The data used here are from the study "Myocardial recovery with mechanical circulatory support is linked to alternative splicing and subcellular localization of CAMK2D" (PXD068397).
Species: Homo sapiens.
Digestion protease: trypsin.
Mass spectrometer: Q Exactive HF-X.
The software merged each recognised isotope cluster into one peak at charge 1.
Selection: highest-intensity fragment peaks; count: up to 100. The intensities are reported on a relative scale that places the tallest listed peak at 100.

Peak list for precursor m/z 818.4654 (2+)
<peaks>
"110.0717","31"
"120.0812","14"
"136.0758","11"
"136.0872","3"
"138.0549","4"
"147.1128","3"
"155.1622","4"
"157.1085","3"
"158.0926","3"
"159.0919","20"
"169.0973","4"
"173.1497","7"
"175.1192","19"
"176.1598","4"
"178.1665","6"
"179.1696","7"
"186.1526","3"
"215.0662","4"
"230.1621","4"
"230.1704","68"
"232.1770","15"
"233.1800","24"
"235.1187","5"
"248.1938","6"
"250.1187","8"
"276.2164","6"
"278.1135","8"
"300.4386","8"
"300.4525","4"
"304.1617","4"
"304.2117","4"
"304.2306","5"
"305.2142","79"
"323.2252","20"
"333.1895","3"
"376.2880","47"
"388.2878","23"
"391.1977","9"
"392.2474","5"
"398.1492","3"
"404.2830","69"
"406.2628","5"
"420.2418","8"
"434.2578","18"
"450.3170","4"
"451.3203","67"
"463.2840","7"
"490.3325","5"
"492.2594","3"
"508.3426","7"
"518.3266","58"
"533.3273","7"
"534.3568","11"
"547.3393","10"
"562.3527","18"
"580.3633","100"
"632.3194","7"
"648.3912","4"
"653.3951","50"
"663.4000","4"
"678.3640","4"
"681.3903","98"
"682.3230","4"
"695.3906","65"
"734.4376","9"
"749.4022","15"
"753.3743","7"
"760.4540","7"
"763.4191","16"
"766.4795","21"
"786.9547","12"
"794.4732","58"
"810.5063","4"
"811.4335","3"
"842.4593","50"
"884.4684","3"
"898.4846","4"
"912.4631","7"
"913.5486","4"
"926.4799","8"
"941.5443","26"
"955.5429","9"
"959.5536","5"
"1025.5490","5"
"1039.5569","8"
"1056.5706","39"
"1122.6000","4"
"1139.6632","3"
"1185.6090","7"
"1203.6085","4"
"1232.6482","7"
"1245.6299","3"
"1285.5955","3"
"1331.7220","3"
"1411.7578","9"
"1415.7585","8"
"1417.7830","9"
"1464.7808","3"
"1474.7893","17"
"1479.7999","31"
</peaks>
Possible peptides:
#1 (+304.21)-VNYIFN(+0.98)EK(+304.21), 99%
Molecular formula: C64[13C]14H120N12[15N]4O21
Calculated mass: 1634.9165 Da
Error: -0.2 ppm
Bonds covered: 7 of 7
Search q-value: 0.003
Protein: Myomesin-1 (MYOM1, P52179)
Position in protein: 1275-1282
Precursor neutral mass: 1634.916 Da
Interpreted peaks: y1 451.3203, y2 580.3633, y3 695.3906, y4 842.4593, y5 955.5429, y7 1232.6482, b1 404.2830, b2 518.3266, b3 681.3903, b4 794.4732, b5 941.5443, b6 1056.5706, b7 1185.6090, y2-H2O 562.3527, y3-NH3 678.3640, a1 376.2880, a2 490.3325, a3 653.3951, a4 766.4795, a5 913.5486, NY-CO internal 250.1187, NY internal 278.1135, NYI internal 391.1977, imm F 120.0812, imm Y 136.0758, intact tag 305.2142